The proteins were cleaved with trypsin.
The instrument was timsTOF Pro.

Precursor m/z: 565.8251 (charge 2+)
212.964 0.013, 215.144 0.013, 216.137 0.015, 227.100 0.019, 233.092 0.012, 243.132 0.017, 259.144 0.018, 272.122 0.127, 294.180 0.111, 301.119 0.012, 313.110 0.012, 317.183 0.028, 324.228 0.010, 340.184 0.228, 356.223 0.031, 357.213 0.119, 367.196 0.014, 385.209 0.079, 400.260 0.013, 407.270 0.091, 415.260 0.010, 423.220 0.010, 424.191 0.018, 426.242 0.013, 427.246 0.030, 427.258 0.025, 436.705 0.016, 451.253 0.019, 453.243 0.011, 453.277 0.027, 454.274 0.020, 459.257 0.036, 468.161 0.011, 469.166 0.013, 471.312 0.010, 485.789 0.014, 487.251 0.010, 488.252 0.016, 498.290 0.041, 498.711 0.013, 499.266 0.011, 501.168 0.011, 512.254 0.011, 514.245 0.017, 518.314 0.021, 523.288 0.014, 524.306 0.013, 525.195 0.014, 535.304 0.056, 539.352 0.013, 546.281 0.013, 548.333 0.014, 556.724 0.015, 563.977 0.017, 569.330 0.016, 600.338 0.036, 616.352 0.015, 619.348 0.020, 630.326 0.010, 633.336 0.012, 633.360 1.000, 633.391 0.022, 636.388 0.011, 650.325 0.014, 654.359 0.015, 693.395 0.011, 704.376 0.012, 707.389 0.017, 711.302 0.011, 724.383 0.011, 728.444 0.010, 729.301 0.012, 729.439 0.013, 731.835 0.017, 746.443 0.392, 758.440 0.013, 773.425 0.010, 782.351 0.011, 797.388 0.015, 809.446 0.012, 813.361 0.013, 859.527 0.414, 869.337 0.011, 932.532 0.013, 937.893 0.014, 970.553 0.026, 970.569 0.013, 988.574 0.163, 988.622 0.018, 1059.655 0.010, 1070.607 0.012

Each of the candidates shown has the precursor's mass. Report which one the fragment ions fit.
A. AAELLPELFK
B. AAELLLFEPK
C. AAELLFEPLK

It is A, AAELLPELFK. Ion matches (b and y): 11 for A, 9 for B and 8 for C.

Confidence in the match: 99%
Peak assignments: 227.100 (int. PE), 243.132 (int. EL), 272.122 (b3), 294.180 (y2), 317.183 (y5 2+), 324.228 (int. LLP), 340.184 (int. LPE), 357.213 (a4), 367.196 (b4-H2O), 385.209 (b4), 407.270 (y3), 485.789 (y8-H2O 2+), 487.251 (int. PELF), 498.290 (b5), 633.360 (y5), 724.383 (b7), 746.443 (y6), 859.527 (y7), 970.569 (y8-H2O), 988.574 (y8)